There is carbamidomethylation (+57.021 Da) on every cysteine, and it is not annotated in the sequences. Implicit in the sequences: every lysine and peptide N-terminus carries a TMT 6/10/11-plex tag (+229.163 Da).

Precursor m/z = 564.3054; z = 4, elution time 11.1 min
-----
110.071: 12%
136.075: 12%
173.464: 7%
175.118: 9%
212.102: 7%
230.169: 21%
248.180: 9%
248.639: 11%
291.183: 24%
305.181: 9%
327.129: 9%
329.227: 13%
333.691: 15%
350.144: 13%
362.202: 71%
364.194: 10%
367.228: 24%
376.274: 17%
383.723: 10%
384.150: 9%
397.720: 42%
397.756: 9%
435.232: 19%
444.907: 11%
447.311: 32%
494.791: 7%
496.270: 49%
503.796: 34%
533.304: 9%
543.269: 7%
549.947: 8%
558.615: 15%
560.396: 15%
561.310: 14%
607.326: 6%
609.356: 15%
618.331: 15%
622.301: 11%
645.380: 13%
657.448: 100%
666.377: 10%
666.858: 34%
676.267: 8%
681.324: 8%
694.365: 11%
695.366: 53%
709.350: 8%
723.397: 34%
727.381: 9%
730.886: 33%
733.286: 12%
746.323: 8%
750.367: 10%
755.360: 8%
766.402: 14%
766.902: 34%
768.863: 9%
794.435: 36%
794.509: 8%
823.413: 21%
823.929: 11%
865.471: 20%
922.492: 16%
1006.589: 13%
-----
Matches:
- HEIGGAAGPNDPDHPIAK [near certain]
Mods: only the fixed ones; Calculated monoisotopic mass: 2253.1908 Da; Mass error: +0.8 ppm; Intensity explained: 73%; Bonds covered: 16 of 17; Source protein: lytic cellulose monooxygenase (C4-dehydrogenating) (CTHT_0000930, G0RYX6); Location: 80-97; Precursor neutral mass: 2253.192 Da
Explained peaks:
y4 657.448
b5^2 362.202
y11^2 695.366
b2 496.270
b6^2 397.720
b6 794.435
y7^2 503.796
y10^2 666.858
b5 723.397
y12^2 730.886
y2 447.311
b1 367.228
intact tag 230.169
b7 865.471
y1 376.274
b8 922.492
y3 560.396
y9^2 618.331
b3 609.356
b4^2 333.691
y13^2 766.402
y8^2 561.310
y7 1006.589
y4^2 329.227
internal-PDH 350.144
immonium H 110.071
b2^2 248.639
y10^3 444.907
b4 666.377
internal-GPND 384.150
internal-PND 327.129
y5^2 397.756
b3^2 305.181
y5 794.509
internal-PNDPDH 676.267
y7-18^2 494.791
internal-PN 212.102

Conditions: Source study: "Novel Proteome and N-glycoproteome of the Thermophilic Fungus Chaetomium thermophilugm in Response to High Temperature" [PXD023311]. The biological source of the sample is Thermochaetoides thermophila. Experimental condition: strain: CGMCC 3.17990; material: mycelium; medium: CCM medium; time: 3 days growth; temperature: 30, 50 and 55 °C mixed in one TMT set; fraction: 8. enzyme=trypsin. Which instrument and fragmentation? Q Exactive Plus and HCD.